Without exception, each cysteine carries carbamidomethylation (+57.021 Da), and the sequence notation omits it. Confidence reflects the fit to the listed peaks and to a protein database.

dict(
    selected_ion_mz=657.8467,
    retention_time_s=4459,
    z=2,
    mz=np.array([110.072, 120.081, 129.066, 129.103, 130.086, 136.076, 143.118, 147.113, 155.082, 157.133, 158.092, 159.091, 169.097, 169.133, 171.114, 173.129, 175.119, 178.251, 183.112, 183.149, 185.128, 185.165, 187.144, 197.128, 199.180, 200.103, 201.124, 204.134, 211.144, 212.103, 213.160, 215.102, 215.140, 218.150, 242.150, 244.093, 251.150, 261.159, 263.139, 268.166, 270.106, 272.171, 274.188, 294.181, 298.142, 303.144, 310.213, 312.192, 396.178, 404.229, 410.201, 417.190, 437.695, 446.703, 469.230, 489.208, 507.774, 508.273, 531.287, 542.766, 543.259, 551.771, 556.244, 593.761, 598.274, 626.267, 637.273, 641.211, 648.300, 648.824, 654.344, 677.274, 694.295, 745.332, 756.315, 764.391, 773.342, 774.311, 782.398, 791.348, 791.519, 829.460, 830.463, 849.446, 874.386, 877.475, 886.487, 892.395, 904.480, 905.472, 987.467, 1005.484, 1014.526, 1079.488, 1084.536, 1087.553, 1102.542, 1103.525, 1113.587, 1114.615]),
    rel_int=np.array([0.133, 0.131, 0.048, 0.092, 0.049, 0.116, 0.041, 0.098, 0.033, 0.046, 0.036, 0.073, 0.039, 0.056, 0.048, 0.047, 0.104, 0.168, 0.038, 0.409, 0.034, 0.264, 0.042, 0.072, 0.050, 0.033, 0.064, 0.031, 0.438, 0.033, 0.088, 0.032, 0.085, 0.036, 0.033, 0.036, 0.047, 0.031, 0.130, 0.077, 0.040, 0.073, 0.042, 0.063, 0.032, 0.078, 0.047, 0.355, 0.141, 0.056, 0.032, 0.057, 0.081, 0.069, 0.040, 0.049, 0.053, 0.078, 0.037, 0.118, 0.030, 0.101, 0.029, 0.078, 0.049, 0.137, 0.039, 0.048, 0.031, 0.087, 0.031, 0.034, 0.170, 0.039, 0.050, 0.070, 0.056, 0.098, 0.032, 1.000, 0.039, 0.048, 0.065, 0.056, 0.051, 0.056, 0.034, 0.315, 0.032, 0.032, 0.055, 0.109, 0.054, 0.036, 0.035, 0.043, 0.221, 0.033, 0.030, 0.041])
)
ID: VLPLTPGGYNHF
Probability correct: 0.99
Runners-up: none close
Modifications: none | Monoisotopic mass: 1313.6768 Da | Precursor error: +1.5 ppm | Bond coverage: 8 of 11 | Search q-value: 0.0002 | Measured neutral mass: 1313.679 Da | Residues whose order the peaks leave open: V1-L2, G8-Y9, H11-F12
Peak identities: 110.072 (immonium H), 120.081 (immonium F), 136.076 (immonium Y), 155.082 (internal-PG), 183.149 (internal-LP-CO), 185.165 (a2+), 187.144 (internal-LT-CO), 197.128 (internal-LT-H2O), 211.144 (internal-LP), 212.103 (internal-PGG), 213.160 (b2+), 215.140 (internal-LT), 294.181 (internal-PLT-H2O), 303.144 (y2+), 310.213 (b3+), 312.192 (internal-PLT), 396.178 (y7++), 417.190 (y3+), 437.695 (y8-H2O++), 446.703 (y8++), 489.208 (internal-PGGYN), 542.766 (y10-H2O++), 543.259 (y10-NH3++), 551.771 (y10++), 626.267 (internal-PGGYNH), 637.273 (y5+), 677.274 (y6-NH3+), 694.295 (y6+), 791.348 (y7+), 874.386 (y8-H2O+), 892.395 (y8+), 987.467 (y9-H2O+), 1005.484 (y9+), 1102.542 (y10+)

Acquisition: The sample comes from Moorella thermoacetica ATCC 39073. Experimental condition: strain: ATCC 39073. Digestion was done with trypsin. Instrument and fragmentation method: Orbitrap Fusion Lumos, HCD.